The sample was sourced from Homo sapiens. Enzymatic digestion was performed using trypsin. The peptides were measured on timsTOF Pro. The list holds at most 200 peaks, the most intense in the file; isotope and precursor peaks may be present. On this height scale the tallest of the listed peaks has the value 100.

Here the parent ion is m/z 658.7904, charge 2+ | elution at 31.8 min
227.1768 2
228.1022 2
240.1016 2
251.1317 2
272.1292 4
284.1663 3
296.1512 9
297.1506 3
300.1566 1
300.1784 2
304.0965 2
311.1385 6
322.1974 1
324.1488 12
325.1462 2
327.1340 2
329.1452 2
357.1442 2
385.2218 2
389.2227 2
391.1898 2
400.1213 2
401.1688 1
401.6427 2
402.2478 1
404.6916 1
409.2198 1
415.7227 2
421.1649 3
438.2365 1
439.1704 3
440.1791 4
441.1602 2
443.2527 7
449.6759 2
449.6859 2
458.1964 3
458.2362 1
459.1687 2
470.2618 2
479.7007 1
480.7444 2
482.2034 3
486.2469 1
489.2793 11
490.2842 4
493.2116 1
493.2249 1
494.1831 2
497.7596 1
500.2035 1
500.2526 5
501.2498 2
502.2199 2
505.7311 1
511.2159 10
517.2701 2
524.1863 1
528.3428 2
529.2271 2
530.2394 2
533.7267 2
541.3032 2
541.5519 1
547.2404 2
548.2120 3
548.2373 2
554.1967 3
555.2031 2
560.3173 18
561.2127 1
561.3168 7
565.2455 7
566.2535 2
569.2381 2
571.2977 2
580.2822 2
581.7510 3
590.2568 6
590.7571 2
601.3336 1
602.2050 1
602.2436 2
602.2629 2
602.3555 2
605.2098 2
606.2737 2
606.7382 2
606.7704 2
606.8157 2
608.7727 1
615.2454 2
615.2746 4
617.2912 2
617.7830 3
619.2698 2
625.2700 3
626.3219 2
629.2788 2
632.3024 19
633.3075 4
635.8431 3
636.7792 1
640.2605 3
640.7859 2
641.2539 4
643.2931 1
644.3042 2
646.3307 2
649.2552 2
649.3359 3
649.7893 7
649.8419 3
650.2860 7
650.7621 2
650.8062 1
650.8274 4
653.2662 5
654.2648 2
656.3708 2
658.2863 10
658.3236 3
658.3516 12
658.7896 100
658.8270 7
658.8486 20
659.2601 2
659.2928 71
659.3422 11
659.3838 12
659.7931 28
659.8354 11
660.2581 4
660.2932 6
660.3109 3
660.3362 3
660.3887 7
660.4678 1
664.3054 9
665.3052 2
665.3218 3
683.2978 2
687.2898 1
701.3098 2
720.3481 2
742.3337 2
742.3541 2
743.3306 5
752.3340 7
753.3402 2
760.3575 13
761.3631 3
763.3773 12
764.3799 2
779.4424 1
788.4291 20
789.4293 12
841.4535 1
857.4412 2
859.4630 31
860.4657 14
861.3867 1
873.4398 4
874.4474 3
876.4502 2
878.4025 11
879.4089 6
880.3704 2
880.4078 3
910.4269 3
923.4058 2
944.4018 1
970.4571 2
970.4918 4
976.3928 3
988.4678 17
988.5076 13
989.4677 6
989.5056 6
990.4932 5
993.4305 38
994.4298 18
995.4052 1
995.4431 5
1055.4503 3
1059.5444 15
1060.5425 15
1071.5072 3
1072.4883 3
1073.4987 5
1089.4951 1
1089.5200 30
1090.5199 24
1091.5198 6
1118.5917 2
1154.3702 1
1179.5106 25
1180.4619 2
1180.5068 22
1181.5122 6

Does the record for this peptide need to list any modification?
Yes, as follows: propionamide on C7.

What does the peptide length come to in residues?
10 residues long.

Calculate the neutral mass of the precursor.
Evaluating 2 × (m/z − 1.00728) gives 1315.566 Da.

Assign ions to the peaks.
y_3	391.1898
y_4	565.2455
y_5	664.3054
y_6	763.3773
y_7	878.4025
y_8	993.4305
y_9	1179.5106
y_9++	590.2568
b_2	324.1488
b_3	439.1704
b_4	554.1967
b_5	653.2662
b_5++	327.1340
b_6	752.3340
y_4-NH3	548.2120
y_7-NH3	861.3867
y_8-NH3	976.3928
y_9-NH3++	581.7510
b_3-H2O	421.1649
a_2	296.1512
a_5	625.2700
p-H2O++	649.7893
p++	658.7896
b_4 isotope	555.2031
y_4 isotope	566.2535
y_9++ isotope	590.7571
p-H2O++ isotope	650.2860
b_5 isotope	654.2648
y_5 isotope	665.3052
b_6 isotope	753.3402
y_6 isotope	764.3799
y_7 isotope	879.4089
y_7 2nd isotope	880.4078
y_8 isotope	994.4298
y_9 isotope	1180.5068
y_9 2nd isotope	1181.5122

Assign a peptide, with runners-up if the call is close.
HWDDVVC[Propionamide]ESR 99%
Further peaks fit a co-eluting peptide: LITDLQDQNQK, charge 2, m/z 658.35; its peaks: b_2 227.1768, y_4 517.2701, y_5 632.3024, y_6 760.3575, y_7 873.4398, y_8 988.4678, y_9 1089.5200